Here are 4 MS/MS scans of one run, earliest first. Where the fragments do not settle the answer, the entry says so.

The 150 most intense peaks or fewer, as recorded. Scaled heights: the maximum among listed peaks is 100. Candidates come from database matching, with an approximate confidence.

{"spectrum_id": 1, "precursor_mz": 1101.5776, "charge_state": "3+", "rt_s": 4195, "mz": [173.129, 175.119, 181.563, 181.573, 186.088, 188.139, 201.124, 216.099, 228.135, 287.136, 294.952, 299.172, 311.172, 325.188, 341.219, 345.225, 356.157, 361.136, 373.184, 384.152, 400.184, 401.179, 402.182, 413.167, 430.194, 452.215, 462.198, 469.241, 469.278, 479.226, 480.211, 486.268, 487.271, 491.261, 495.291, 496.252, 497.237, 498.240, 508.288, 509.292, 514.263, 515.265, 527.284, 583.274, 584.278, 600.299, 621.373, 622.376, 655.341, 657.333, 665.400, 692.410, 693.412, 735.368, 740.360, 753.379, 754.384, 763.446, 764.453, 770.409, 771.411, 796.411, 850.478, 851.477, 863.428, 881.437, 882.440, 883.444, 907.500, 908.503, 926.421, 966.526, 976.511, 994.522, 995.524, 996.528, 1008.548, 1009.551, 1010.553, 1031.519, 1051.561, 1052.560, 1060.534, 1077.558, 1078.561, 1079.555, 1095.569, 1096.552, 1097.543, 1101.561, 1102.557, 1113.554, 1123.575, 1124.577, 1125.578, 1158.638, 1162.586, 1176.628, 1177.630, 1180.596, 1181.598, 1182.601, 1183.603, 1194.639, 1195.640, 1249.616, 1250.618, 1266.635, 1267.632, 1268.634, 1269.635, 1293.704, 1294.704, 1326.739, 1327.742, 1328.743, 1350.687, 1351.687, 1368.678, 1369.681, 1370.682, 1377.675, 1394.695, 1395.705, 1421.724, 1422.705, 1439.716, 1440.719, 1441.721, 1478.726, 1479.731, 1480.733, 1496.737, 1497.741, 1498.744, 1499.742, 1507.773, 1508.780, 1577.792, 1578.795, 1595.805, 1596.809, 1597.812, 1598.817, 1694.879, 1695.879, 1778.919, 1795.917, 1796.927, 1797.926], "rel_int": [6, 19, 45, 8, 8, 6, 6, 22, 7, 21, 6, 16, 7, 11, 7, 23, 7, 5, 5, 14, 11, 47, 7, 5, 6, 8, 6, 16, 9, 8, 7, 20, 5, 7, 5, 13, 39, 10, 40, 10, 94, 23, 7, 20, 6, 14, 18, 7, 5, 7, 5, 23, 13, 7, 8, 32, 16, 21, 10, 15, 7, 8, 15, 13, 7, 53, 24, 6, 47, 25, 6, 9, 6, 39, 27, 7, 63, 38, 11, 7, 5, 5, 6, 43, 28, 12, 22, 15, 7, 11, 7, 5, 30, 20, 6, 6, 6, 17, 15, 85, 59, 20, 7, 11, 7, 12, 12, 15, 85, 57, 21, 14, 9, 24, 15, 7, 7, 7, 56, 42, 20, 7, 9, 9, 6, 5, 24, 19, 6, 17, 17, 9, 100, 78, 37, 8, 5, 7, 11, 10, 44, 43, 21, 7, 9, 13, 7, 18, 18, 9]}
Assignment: TNANLPEGEK(ac)K(ac)QITVVGATSGDTGSAAIYGLR [90%]
Annotated peaks:
ion	m/z
internal TV-CO	173.129
y1+	175.119
internal NA	186.088
internal TV	201.124
b2+	216.099
internal NL	228.135
b3+	287.136
internal K(ac)Q	299.172
internal NLP	325.188
internal K(ac)K(ac)	341.219
y3+	345.225
internal TSGD	361.136
a4+	373.184
b4-NH3+	384.152
b4+	401.179
b4+ 13C	402.182
internal PEGE	413.167
internal K(ac)K(ac)Q	469.278
a5+	486.268
a5+ 13C	487.271
y4-NH3+	491.261
b5-H2O+	496.252
b5-NH3+	497.237
b5-NH3+ 13C	498.240
y4+	508.288
y4+ 13C	509.292
b5+	514.263
b5+ 13C	515.265
internal GEK(ac)K(ac)	527.284
internal PEGEK(ac)	583.274
internal PEGEK(ac) 13C	584.278
y5+	621.373
y5+ 13C	622.376
y6+	692.410
y6+ 13C	693.412
b7+	740.360
internal PEGEK(ac)K(ac)	753.379
internal PEGEK(ac)K(ac) 13C	754.384
y7+	763.446
y7+ 13C	764.453
b14-NH3++	796.411
y8+	850.478
y8+ 13C	851.477
y9+	907.500
y9+ 13C	908.503
b9+	926.421
y10+	1008.548
y10+ 13C	1009.551
y10+ 13C2	1010.553
p-H2O+++	1095.569
p+++	1101.561
y11+	1123.575
y11+ 13C	1124.577
y11+ 13C2	1125.578
y12-H2O+	1162.586
y12+	1180.596
y12+ 13C	1181.598
y12+ 13C2	1182.601
y12+ 13C3	1183.603
b11-NH3+	1249.616
b11-NH3+ 13C	1250.618
b11+	1266.635
y13+	1267.632
y13+ 13C	1268.634
y13+ 13C2	1269.635
y14+	1368.678
y14+ 13C	1369.681
y14+ 13C2	1370.682
b12-NH3+	1377.675
b12+	1394.695
b12+ 13C	1395.705
y15+	1439.716
y15+ 13C	1440.719
y15+ 13C2	1441.721
y16-H2O+	1478.726
b29++	1479.731
y16+	1496.737
y16+ 13C	1497.741
y16+ 13C2	1498.744
y16+ 13C3	1499.742
b13+	1507.773
y29++	1508.780
y17-H2O+	1577.792
y17-H2O+ 13C	1578.795
y17+	1595.805
y17+ 13C	1596.809
y17+ 13C2	1597.812
y17+ 13C3	1598.817
y18+	1694.879
y18+ 13C	1695.879
y19+	1795.917
y19+ 13C	1796.927
y19+ 13C2	1797.926

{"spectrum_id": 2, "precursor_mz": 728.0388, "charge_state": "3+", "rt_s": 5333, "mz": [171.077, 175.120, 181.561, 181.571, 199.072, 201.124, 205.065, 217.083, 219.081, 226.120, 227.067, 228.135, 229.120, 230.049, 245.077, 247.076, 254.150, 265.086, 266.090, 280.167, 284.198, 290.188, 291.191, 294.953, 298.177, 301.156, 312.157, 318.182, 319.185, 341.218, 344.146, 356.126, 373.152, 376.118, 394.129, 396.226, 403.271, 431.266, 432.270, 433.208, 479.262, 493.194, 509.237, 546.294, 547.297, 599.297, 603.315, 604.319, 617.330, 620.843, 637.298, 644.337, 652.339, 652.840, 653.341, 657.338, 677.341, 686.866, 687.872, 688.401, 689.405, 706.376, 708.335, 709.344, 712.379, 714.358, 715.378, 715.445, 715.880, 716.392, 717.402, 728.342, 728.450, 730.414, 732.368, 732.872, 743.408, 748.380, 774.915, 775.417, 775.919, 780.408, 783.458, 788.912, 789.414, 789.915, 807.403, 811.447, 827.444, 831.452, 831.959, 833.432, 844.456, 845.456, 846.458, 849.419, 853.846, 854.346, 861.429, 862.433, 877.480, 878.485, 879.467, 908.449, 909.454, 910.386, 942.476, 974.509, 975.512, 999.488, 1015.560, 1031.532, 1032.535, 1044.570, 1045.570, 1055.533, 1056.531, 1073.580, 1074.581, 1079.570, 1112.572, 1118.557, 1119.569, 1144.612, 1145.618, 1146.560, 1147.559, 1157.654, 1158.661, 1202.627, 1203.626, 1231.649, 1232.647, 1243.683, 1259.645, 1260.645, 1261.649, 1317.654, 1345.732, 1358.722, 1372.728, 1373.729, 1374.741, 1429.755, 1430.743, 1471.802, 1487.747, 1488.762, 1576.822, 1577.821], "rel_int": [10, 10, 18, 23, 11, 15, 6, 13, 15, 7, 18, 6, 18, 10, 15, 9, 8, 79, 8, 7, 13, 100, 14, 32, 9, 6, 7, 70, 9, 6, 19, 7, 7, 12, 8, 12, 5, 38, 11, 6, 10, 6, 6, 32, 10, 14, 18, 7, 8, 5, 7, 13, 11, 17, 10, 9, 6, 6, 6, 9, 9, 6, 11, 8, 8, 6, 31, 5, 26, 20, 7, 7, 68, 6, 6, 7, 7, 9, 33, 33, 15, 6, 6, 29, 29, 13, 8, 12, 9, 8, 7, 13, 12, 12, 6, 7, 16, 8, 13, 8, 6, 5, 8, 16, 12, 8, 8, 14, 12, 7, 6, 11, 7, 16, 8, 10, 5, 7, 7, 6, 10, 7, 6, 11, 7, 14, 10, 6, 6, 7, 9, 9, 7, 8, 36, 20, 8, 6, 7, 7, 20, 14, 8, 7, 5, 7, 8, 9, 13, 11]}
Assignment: K(ac)FLDGIYVSHK(ac)GFIVEDM [90%]
Annotated peaks:
ion	m/z
y2-H2O+	247.076
y2+	265.086
y2+ 13C	266.090
a2+	290.188
a2+ 13C	291.191
b2-NH3+	301.156
b2+	318.182
b2+ 13C	319.185
internal VED	344.146
y3-H2O+	376.118
y3+	394.129
a3+	403.271
b3+	431.266
b3+ 13C	432.270
internal FLDG	433.208
y4+	493.194
b4+	546.294
b4+ 13C	547.297
b5+	603.315
b5+ 13C	604.319
b11++	686.866
b12-H2O++	706.376
b12++	715.378
b12++ 13C	715.880
b13++	788.912
b13++ 13C	789.414
b13++ 13C2	789.915
b14++	845.456
b7+	879.467
b10+	1202.627
b10+ 13C	1203.626
b11+	1372.728
b11+ 13C	1373.729
b11+ 13C2	1374.741
b12+	1429.755
b13+	1576.822
b13+ 13C	1577.821

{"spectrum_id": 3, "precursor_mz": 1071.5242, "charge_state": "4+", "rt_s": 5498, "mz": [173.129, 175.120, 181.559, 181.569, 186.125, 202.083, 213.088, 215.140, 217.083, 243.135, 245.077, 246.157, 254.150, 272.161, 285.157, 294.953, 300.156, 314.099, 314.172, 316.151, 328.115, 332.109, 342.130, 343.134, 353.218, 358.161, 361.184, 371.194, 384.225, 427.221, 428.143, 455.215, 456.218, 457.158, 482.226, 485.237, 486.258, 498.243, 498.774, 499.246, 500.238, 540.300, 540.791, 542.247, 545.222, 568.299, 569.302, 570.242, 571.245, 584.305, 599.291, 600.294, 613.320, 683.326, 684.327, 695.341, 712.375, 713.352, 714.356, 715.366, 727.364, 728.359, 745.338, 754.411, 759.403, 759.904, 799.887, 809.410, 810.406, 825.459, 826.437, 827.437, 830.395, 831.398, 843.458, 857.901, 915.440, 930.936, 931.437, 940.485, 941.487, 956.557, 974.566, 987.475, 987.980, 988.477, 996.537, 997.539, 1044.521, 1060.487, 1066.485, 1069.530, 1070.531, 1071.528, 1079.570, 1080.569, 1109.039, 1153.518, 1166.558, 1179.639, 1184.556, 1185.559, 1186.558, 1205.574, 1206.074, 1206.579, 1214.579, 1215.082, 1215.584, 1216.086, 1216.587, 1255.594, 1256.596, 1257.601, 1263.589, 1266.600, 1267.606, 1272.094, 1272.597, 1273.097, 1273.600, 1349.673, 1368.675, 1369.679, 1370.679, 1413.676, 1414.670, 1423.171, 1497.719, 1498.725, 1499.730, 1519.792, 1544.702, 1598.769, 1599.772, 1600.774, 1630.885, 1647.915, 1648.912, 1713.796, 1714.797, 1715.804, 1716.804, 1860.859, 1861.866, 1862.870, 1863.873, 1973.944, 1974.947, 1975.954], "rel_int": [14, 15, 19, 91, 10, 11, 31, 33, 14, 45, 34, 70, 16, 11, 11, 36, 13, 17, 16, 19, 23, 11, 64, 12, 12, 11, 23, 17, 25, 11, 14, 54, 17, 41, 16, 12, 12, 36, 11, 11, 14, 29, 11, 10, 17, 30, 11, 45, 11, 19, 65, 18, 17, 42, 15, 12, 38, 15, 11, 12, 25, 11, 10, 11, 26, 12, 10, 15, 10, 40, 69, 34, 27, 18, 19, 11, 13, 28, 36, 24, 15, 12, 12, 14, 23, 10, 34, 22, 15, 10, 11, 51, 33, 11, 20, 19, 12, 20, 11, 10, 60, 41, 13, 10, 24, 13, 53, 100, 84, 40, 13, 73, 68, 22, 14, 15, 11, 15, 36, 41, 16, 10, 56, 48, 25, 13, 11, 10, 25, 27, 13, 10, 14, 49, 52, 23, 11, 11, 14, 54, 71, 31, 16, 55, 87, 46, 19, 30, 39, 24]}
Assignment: IEAEK(ac)NVK(ac)TVDESNVDPDELLFDTELADEDLLTHDAR [90%]
Annotated peaks:
ion	m/z
y1+	175.120
internal SN	202.083
internal DP	213.088
a2+	215.140
internal ES	217.083
b2+	243.135
internal DE	245.077
y2+	246.157
internal K(ac)T-H2O	254.150
internal K(ac)T	272.161
internal K(ac)N	285.157
internal EK(ac)	300.156
internal DES-H2O	314.099
b3+	314.172
internal TVD	316.151
internal DPD	328.115
internal DES	332.109
internal PDE	342.130
internal PDE 13C	343.134
internal DEL	358.161
y3+	361.184
internal AEK(ac)	371.194
internal K(ac)NV	384.225
internal PDEL	455.215
internal PDEL 13C	456.218
internal DPDE	457.158
internal AEK(ac)N	485.237
internal K(ac)TVD	486.258
y4+	498.243
b8++	498.774
y4+ 13C	499.246
internal EAEK(ac)	500.238
internal PDELL	568.299
internal PDELL 13C	569.302
y5+	599.291
y5+ 13C	600.294
b5+	613.320
y6+	712.375
internal PDELLF	715.366
b6+	727.364
y14++	799.887
b7-NH3+	809.410
y7+	825.459
b7+	826.437
b7+ 13C	827.437
y16++	930.936
y16++ 13C	931.437
y8+	940.485
y8+ 13C	941.487
y17++	987.475
y17++ 13C	987.980
y17++ 13C2	988.477
b8+	996.537
b8+ 13C	997.539
y9+	1069.530
y9+ 13C	1070.531
y9+ 13C2	1071.528
b9-H2O+	1079.570
b9-H2O+ 13C	1080.569
b10-NH3+	1179.639
y10+	1184.556
y10+ 13C	1185.559
y10+ 13C2	1186.558
y21-H2O++	1205.574
y21-NH3++	1206.074
y21-NH3++ 13C	1206.579
y21++	1214.579
y21++ 13C	1215.082
y21++ 13C2	1215.584
y21++ 13C3	1216.086
y11+	1255.594
y11+ 13C	1256.596
y11+ 13C2	1257.601
y22-NH3++	1263.589
y22++	1272.094
y22++ 13C	1272.597
y22++ 13C2	1273.097
y22++ 13C3	1273.600
y12+	1368.675
y12+ 13C	1369.679
y12+ 13C2	1370.679
y13+	1497.719
y13+ 13C	1498.725
y13+ 13C2	1499.730
y14+	1598.769
y14+ 13C	1599.772
y14+ 13C2	1600.774
y15+	1713.796
y15+ 13C	1714.797
y15+ 13C2	1715.804
y15+ 13C3	1716.804
y16+	1860.859
y16+ 13C	1861.866
y16+ 13C2	1862.870
y16+ 13C3	1863.873
y17+	1973.944
y17+ 13C	1974.947
y17+ 13C2	1975.954

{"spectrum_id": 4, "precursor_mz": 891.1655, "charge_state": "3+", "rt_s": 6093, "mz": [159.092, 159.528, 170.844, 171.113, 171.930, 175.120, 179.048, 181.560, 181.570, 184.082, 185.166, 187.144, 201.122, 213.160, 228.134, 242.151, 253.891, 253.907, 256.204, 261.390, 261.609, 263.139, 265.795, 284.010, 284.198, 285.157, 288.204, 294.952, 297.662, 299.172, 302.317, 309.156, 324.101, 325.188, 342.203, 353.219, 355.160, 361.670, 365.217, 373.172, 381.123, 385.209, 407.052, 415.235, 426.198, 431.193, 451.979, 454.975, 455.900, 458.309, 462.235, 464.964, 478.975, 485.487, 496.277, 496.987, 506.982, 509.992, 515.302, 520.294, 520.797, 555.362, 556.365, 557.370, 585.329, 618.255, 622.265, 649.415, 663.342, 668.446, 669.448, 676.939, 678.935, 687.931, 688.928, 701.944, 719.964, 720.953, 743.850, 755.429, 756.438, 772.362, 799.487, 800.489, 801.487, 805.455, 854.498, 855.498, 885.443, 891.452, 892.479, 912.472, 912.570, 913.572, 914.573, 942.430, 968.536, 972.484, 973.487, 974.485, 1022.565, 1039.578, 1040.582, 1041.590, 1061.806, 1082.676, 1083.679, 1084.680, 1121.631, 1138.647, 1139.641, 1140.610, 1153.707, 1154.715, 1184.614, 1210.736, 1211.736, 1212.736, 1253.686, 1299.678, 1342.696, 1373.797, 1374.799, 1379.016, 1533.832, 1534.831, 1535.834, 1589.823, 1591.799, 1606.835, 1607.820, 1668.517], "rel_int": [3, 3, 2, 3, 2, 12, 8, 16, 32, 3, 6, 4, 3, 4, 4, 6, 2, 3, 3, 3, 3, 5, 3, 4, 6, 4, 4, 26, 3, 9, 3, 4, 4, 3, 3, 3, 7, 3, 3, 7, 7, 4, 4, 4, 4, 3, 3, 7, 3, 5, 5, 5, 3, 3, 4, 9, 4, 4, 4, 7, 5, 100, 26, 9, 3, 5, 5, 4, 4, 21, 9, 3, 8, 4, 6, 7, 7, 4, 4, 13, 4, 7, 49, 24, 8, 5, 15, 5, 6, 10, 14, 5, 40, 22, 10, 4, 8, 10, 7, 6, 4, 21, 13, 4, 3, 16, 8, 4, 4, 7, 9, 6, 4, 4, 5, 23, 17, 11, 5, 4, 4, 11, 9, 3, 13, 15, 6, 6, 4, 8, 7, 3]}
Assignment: IVVK(ac)DSAVNAVC(cam)YGAK(ac)LMIPGLLR [70%]; alternatively anything else [30%]
Annotated peaks:
ion	m/z
internal AV	171.113
y1+	175.120
a2+	185.166
b2+	213.160
internal AK(ac)	242.151
internal K(ac)L-CO	256.204
internal K(ac)L	284.198
internal AVN	285.157
y2+	288.204
internal GAK(ac)	299.172
internal C(cam)Y	324.101
internal K(ac)DS-H2O	355.160
internal K(ac)DS	373.172
internal C(cam)YG	381.123
internal VK(ac)D	385.209
internal K(ac)LM	415.235
y4+	458.309
internal YGAK(ac)	462.235
b10++	520.294
b10++ 13C	520.797
y5+	555.362
y5+ 13C	556.365
y5+ 13C2	557.370
y6+	668.446
y6+ 13C	669.448
b7+	755.429
b7+ 13C	756.438
y7+	799.487
y7+ 13C	800.489
y7+ 13C2	801.487
b8+	854.498
b8+ 13C	855.498
y8+	912.570
y8+ 13C	913.572
y8+ 13C2	914.573
b9+	968.536
b10+	1039.578
b10+ 13C	1040.582
b10+ 13C2	1041.590
y9+	1082.676
y9+ 13C	1083.679
y9+ 13C2	1084.680
b11-NH3+	1121.631
b11+	1138.647
b11+ 13C	1139.641
y10+	1153.707
y10+ 13C	1154.715
y11+	1210.736
y11+ 13C	1211.736
y11+ 13C2	1212.736
y12+	1373.797
y12+ 13C	1374.799
y13+	1533.832
y13+ 13C	1534.831
y13+ 13C2	1535.834

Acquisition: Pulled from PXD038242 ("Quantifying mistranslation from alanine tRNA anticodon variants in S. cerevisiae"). Organism of origin: Saccharomyces cerevisiae. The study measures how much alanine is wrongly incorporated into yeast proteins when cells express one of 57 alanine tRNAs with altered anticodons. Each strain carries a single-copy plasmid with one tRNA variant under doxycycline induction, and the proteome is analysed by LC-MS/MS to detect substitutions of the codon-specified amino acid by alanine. Sample conditions: material: cells; medium: medium lacking leucine and uracil. The protease used was trypsin. Note that the data were acquired on Orbitrap Eclipse with HCD fragmentation.